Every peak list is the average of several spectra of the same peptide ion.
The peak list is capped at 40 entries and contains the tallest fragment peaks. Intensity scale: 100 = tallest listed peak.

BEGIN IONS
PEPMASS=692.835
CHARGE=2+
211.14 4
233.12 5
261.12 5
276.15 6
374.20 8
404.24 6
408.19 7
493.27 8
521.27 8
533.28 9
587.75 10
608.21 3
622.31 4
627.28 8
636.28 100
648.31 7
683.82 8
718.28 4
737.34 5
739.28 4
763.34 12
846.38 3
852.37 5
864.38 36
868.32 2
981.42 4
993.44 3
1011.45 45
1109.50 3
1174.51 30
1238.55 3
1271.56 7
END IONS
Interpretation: LPYFTDDEKEK
Posterior probability: 0.99
Modifications: none | Molecular formula: C63H93N13O22 | Monoisotopic mass: 1383.6558 Da | Intensity explained: 97%
Matched peaks: [(636.28, "y10^2"), (1011.45, "y8"), (864.38, "y7"), (1174.51, "y9"), (763.34, "y6"), (587.75, "y9^2"), (533.28, "y4"), (683.82, "precursor-H2O^2"), (374.20, "b3"), (521.27, "b4"), (627.28, "y10-H2O^2"), (493.27, "a4"), (648.31, "y5"), (408.19, "internal PYF"), (1271.56, "y10"), (404.24, "y3"), (276.15, "y2"), (233.12, "internal PY-CO"), (852.37, "b7"), (261.12, "internal PY"), (737.34, "b6"), (211.14, "b2"), (622.31, "b5"), (739.28, "internal PYFTDD"), (981.42, "b8"), (846.38, "y7-H2O"), (993.44, "y8-H2O"), (1238.55, "b10"), (1109.50, "b9")]

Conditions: The sample originates from Zea mays. MS/MS fragmentation: CID.